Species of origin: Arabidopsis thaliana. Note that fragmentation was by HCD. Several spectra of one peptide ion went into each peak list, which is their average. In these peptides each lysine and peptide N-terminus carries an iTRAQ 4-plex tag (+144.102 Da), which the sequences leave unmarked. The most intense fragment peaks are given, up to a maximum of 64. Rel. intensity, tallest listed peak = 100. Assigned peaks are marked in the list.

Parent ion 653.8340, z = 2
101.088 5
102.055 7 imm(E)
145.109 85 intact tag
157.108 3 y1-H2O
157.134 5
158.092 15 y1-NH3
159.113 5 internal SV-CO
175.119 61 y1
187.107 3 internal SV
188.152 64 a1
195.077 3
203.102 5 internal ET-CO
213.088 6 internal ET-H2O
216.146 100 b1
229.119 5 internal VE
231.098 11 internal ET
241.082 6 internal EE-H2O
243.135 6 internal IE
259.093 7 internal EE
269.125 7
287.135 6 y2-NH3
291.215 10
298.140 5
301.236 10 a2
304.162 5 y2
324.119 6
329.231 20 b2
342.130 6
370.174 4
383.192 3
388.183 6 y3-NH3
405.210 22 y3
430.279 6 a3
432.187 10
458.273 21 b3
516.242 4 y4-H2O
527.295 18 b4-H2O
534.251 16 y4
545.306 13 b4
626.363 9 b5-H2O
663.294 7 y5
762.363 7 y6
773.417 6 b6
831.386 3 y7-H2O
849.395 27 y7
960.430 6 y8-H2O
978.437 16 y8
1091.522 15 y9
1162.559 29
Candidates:
* AIESVEETER | 0.99
Modifications: only the fixed ones
Elemental formula: C51[13C]3H91N14[15N]O22
Backbone bonds with an ion: 9 of 9
Protein: Probable plastid-lipid-associated protein 1, chloroplastic (PAP1, O81439)
Position in protein: 84-93
Species: Arabidopsis thaliana
Residues whose order the peaks leave open: none